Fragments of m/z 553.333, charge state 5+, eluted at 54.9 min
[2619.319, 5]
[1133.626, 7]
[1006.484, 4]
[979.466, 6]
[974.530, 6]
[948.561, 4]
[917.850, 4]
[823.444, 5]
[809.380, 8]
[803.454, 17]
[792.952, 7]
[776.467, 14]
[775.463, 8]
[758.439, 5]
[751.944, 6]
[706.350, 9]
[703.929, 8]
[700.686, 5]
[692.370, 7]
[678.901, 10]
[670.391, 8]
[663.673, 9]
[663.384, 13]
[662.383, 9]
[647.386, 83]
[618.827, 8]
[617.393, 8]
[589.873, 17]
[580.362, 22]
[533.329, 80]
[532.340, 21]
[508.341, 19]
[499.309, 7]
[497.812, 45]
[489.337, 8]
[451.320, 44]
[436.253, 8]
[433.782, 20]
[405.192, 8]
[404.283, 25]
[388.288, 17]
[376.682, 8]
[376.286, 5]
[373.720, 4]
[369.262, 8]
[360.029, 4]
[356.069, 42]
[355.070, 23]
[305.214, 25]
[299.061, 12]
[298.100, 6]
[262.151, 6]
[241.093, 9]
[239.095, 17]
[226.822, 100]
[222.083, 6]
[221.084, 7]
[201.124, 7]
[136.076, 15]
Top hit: [TMTpro]-K[TMTpro]EQALDITK[TMTpro]NEEK[TMTpro] - 50%; or [TMTpro]-K[TMTpro]EQALDLTK[TMTpro]NEEK[TMTpro] - 50%
Ion assignments under the best match: y1 (451.32), y2 (580.36), y4 (823.44), y6++ (678.90), y8++ (792.95), b1++ (369.26), b2++ (433.78), b3++ (497.81), b4++ (533.33), b5++ (589.87), b6++ (647.39), b7++ (703.93), y6-NH3++ (670.39), tag ion (305.21)

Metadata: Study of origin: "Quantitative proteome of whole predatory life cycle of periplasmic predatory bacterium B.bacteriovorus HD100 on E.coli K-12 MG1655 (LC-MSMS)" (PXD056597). Sample origin: Bdellovibrio bacteriovorus HD100. Cell pellets boiled in SDS/DTT, SP3 cleanup, trypsin digestion, TMTpro 18-plex labelling with pooled reference, high-pH reversed-phase prefractionation into 9 pools, nano-LC C18 DDA on Orbitrap with HCD. Experimental condition: strain: HD100 and K-12 MG1655; material: cell pellet; genotype: wild type; medium: Ca/HEPES buffer. The digesting enzyme was trypsin. Note that the instrument was Orbitrap Fusion Lumos.